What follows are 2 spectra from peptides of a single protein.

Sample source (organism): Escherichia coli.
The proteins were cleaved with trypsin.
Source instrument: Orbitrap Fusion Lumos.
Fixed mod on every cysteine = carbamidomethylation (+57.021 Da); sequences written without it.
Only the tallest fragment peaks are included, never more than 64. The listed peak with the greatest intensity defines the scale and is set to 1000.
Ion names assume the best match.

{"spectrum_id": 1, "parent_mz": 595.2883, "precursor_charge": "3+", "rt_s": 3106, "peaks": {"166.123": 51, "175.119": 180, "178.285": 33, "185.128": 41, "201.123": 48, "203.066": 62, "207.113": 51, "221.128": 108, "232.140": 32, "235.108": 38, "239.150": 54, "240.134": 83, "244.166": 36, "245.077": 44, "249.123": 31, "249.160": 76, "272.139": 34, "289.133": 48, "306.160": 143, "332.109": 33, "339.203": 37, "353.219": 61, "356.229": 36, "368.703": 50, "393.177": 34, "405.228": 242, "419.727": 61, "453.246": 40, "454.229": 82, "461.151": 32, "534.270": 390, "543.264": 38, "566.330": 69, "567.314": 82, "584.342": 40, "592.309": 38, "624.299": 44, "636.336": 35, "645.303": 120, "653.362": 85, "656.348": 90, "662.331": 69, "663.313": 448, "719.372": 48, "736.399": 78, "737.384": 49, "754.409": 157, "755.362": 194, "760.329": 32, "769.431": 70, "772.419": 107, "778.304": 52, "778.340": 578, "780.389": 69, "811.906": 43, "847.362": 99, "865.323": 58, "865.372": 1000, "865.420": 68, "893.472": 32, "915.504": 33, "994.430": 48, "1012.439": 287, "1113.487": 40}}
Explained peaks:
865.37  y_7
778.34  y_6
663.31  y_5
534.27  y_4
1012.44  y_8
405.23  y_3
175.12  y_1
754.41  b_7-H2O
306.16  y_2
645.30  y_5-H2O
221.13  int. TF-CO
772.42  b_7
847.36  y_7-H2O
653.36  b_6-H2O
240.13  b_2-NH3
567.31  b_5-NH3
454.23  b_4-NH3
566.33  b_5-H2O
203.07  int. SD
239.15  b_2-H2O
207.11  int. FS-CO
289.13  y_2-NH3
994.43  y_8-H2O
201.12  int. LS
245.08  int. DE
584.34  b_5
1113.49  y_9
453.25  b_4-H2O
235.11  int. FS
339.20  b_3-NH3
356.23  b_3
332.11  int. SDE
461.15  int. SDEE
760.33  y_6-H2O
249.12  int. TF
Best match: QKVDLSTFSDEEVMR
Probability correct: 0.99

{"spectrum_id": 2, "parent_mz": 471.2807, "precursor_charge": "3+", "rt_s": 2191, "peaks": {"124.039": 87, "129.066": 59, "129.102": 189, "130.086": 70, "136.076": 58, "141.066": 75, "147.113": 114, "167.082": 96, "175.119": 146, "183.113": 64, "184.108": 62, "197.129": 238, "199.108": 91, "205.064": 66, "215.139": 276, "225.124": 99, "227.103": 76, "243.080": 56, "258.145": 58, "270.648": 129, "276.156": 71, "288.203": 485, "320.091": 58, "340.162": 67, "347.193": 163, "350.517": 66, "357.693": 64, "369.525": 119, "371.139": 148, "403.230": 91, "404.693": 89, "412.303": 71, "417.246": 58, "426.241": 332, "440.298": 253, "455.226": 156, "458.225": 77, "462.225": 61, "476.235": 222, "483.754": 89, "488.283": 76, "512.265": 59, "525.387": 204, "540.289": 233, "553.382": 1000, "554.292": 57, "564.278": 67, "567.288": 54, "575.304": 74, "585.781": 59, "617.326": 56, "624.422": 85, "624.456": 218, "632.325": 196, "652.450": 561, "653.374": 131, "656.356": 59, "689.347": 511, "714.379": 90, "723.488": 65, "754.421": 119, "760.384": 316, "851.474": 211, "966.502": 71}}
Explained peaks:
553.38  b_5
652.45  b_6
689.35  y_7
760.38  y_8
440.30  b_4
476.24  y_4
624.46  a_6
525.39  a_5
632.33  y_6
129.10  y_1-H2O
347.19  y_3
147.11  y_1
458.23  y_4-H2O
575.30  y_5
276.16  y_2
412.30  a_4
130.09  y_1-NH3
723.49  b_7
258.15  y_2-H2O
Best match: IRAVLVAGGVEAEK
Probability correct: 0.99
Likely also present: ELGM[+15.9949]DPTIHDIR [z=3] - y_1 175.12, y_2 288.20, y_3 403.23, y_4 540.29, y_5 653.37, y_6 754.42, y_7 851.47, y_8 966.50

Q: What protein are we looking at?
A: DNA-directed RNA polymerase subunit beta (rpoB, P0A8V4).

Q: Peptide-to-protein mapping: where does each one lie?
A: IRAVLVAGGVEAEK (975-988), QKVDLSTFSDEEVMR (1157-1171).

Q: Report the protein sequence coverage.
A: Out of 1342 residues, 29; that is 2%.